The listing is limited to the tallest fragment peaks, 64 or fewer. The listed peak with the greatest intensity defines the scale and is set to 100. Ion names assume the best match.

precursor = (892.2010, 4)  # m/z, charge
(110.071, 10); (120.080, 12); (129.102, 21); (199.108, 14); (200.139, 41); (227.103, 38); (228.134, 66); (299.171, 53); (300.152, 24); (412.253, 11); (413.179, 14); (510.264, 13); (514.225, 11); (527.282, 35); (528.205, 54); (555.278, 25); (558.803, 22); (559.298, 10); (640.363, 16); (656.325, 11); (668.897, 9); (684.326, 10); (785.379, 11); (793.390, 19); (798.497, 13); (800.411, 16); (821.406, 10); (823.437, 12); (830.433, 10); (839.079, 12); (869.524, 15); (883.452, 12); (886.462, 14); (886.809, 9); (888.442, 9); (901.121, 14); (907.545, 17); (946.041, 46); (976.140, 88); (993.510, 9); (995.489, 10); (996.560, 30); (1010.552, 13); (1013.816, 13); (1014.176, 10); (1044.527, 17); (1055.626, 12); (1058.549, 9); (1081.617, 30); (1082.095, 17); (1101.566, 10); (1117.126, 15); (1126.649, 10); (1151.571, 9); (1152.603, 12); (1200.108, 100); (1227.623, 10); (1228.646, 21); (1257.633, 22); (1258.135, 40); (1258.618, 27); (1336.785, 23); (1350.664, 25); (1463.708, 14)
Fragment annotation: y8 = 907.545; y9 +C = 1010.552; y19++ = 1044.527; y21++ +TL = 1151.571; y22++ +P = 1200.108; y22+++ = 800.411; y23++ +D = 1257.633; y24++ +W = 1350.664; y26++ +PE = 1463.708; y26+++ = 976.140; b2 +NL = 228.134; b3 +A = 299.171; b4 +L = 412.253; b5 +D = 527.282; b6 +L = 640.363; y1-H2O = 129.102; a2 = 200.139; internal PT = 199.108; internal PE = 227.103; internal PEW = 413.179; internal PEWD = 528.205; Imm-H = 110.071; y23++ 13C = 1258.135
Assignment: NLALDLPEWDPTLCIQCGKC[Propionamide]TAVCPHAVIRSK [0.35]; alternatively other [0.65]
Observed mass: 3564.775 Da

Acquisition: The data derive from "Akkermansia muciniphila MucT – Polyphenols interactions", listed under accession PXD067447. Biological source: Akkermansia muciniphila ATCC BAA-835. Experimental condition: strain: MucT (ATCC BAA-835); material: cells; medium: basal medium; treatment: vehicle control; time: 12 h. Proteins were subjected to digestion with trypsin. Measured on Orbitrap Exploris 480 (HCD).